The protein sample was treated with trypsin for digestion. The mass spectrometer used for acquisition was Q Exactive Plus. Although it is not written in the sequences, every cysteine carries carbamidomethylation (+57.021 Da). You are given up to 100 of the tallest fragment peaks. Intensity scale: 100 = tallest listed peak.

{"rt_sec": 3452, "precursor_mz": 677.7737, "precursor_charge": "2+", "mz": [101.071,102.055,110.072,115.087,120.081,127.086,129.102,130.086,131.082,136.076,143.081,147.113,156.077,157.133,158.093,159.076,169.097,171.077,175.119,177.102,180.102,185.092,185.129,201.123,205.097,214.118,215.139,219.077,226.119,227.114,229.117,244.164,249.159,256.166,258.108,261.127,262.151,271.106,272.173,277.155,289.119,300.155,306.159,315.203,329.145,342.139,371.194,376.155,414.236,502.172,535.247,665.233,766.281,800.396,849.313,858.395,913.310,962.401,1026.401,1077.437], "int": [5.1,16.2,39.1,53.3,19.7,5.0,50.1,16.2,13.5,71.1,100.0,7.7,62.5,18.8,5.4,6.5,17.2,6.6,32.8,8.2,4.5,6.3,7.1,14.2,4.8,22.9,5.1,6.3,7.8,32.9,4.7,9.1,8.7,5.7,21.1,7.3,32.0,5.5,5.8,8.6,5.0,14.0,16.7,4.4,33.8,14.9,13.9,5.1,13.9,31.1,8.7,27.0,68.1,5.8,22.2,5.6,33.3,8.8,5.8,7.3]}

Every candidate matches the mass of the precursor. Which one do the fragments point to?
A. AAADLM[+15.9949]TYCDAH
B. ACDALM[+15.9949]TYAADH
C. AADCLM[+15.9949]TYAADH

A, peptide AAADLM[+15.9949]TYCDAH.

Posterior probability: 99%
Peak annotations: 143.081: b2+ | 136.076: immonium Y | 766.281: y6+ | 156.077: y1+ | 115.087: a2+ | 110.072: immonium H | 329.145: b4+ | 913.310: y7+ | 227.114: y2+ | 502.172: y4+ | 665.233: y5+ | 214.118: b3+ | 849.313: y7-CH4SO+ | 258.108: int. AAD | 342.139: y3+ | 201.123: int. DL-CO | 300.155: int. ADL | 371.194: int. AADL | 962.401: y8-CH4SO+ | 261.127: int. LM[+15.9949] | 1026.401: y8+ | 376.155: int. DLM[+15.9949] | 229.117: int. DL